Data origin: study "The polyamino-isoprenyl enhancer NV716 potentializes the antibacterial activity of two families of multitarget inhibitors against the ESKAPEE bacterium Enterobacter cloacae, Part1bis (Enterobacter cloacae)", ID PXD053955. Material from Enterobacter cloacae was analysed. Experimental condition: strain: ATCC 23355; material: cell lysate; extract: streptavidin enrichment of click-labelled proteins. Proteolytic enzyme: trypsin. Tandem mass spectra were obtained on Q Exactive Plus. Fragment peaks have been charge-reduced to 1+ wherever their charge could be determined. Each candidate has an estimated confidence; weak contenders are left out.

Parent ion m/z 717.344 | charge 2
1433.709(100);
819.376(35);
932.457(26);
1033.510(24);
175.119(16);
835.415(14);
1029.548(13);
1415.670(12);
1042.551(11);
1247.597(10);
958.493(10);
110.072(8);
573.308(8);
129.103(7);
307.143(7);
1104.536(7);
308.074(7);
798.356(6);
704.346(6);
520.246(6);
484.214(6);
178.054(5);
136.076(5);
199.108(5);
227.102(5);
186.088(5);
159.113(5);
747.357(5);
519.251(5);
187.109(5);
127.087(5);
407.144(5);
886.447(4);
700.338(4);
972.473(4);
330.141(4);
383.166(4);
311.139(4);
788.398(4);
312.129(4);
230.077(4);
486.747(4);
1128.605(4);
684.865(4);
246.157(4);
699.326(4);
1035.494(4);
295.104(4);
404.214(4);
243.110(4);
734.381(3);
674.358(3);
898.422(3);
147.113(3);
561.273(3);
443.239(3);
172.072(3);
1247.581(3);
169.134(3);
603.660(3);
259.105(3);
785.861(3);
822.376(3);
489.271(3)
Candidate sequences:
#1 AGGGSATLS[Formyl]MGQAAAR | very likely
Modified residues: formylation on S9 | Molecular formula: C56H96N20O22S | Calculated monoisotopic mass: 1432.6729 Da | Explained intensity: 31% | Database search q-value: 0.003 | Protein: Malate dehydrogenase (mdh, A0A7H8UCD5) | Protein positions: 218-233 | Species: Enterobacter cloacae | Observed mass: 1432.673 Da | Residues the ladder does not order: A1-G3, G11-A14
Peak assignments:
y1	175.12
y2	246.16
y6	573.31
y7	704.35
y8	819.38
y9	932.46
y10	1033.51
y11	1104.54
b3	186.09
b4	243.11
b5	330.14
b5-H2O	312.13
b6-H2O	383.17
b7-H2O	484.21
internal-GGG	172.07
internal-GGGS	259.11